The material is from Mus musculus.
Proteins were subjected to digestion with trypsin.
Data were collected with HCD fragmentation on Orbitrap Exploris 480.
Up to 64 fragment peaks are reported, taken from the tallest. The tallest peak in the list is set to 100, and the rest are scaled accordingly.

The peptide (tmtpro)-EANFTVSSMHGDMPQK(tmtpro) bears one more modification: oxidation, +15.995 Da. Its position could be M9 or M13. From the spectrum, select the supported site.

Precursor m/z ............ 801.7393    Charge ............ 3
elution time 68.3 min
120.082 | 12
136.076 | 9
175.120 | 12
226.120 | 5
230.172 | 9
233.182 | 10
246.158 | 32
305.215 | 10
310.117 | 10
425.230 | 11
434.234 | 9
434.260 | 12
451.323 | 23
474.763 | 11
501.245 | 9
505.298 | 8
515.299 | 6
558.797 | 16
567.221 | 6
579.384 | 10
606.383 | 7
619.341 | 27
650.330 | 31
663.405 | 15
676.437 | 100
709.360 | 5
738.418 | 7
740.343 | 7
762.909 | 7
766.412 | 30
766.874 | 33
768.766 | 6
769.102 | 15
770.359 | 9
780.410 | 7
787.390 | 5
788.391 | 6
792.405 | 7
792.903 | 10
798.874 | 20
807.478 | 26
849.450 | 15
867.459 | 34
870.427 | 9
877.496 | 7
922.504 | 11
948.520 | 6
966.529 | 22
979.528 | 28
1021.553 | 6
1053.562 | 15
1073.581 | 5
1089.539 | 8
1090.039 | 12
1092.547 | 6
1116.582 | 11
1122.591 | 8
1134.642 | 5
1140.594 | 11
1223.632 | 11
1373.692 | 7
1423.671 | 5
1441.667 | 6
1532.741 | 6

The answer is M9, corresponding to (tmtpro)-EANFTVSSM(ox)HGDMPQK(tmtpro). ion(s): b12++ at 798.874, y4+ at 807.478 and y6+ at 979.528 | fits: M9 | does not fit: M13.

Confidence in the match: 0.99
Peak identities: 120.08 = imm. F, 226.12 = int PQ, 305.22 = intact tag, 310.12 = int HGD, 434.26 = b1+, 451.32 = y1+, 505.30 = b2+, 558.80 = y7++, 579.38 = y2+, 619.34 = b3+, 676.44 = y3+, 738.42 = a4+, 766.41 = b4+, 780.41 = parent-CH4SO+++, 798.87 = b12++, 807.48 = y4+, 849.45 = b5-H2O+, 867.46 = b5+, 922.50 = y5+, 948.52 = b6-H2O+, 966.53 = b6+, 979.53 = y6+, 1053.56 = b7+, 1116.58 = y7+, 1122.59 = b8-H2O+, 1140.59 = b8+, 1223.63 = b9-CH4SO+, 1373.69 = y10-CH4SO+, 1532.74 = b12-CH4SO+